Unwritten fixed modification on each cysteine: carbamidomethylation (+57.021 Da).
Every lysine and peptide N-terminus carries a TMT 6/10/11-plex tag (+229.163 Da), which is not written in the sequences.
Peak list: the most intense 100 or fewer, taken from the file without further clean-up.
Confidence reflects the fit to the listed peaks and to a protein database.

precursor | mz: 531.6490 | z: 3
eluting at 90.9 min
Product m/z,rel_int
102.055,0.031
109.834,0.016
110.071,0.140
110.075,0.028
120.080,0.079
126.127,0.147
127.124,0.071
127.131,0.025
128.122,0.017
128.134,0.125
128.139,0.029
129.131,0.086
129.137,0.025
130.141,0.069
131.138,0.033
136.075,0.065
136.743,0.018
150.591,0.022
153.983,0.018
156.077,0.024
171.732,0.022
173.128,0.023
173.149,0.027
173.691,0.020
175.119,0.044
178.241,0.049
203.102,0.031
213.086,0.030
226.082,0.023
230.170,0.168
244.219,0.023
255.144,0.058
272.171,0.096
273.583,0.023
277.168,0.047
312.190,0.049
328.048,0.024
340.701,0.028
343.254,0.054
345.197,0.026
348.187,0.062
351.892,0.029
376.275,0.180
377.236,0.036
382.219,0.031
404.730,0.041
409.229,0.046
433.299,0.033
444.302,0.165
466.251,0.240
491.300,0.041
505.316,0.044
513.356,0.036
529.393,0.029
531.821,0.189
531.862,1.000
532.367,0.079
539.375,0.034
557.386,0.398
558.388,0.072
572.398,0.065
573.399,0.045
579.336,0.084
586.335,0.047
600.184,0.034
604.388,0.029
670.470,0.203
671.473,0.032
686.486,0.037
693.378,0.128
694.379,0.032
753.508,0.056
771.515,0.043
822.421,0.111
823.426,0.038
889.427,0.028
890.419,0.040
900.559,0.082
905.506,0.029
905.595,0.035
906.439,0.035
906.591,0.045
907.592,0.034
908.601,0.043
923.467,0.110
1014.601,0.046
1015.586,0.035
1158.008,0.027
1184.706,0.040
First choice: ITLITENLGHPR
P(correct): 99%
Modifications: only the fixed ones
Molecular formula: C68[13C]4H122N19[15N]O20
Calculated mass: 1591.9249 Da
Precursor error: +0.2 ppm
Share of listed intensity explained: 51%
Backbone bonds with an ion: 11 of 11
Source protein: EGF-like domain-containing protein (LRP2, A0ABI8A380)
Position in protein: 500-511
Organism: Felis catus
Observed mass: 1591.925 Da
Residues whose order the peaks leave open: none
Fragment annotation:
* 175.119 = y(1)
* 272.171 = y(2)
* 409.229 = y(3)
* 466.251 = y(4)
* 579.336 = y(5)
* 693.378 = y(6)
* 822.421 = y(7)
* 923.467 = y(8)
* 343.254 = b(1)
* 444.302 = b(2)
* 557.386 = b(3)
* 670.470 = b(4)
* 771.515 = b(5)
* 900.559 = b(6)
* 1014.601 = b(7)
* 1184.706 = b(9)
* 255.144 = y(2)-NH3
* 906.439 = y(8)-NH3
* 539.375 = b(3)-H2O
* 753.508 = b(5)-H2O
* 529.393 = a(3)
* 102.055 = immonium E
* 110.071 = immonium H
* 230.170 = tag ion
* 126.127 = reporter ion
* 127.124 = reporter ion
* 127.131 = reporter ion
* 128.122 = reporter ion
* 128.134 = reporter ion
* 128.139 = reporter ion
* 129.131 = reporter ion
* 129.137 = reporter ion
* 130.141 = reporter ion
* 131.138 = reporter ion
* 558.388 = b(3) M+1
* 671.473 = b(4) M+1
* 694.379 = y(6) M+1
* 823.426 = y(7) M+1

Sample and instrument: This sample is of Felis catus origin. Sample details: material: kidney medulla. The protease here was trypsin. Measured on Orbitrap Fusion Lumos.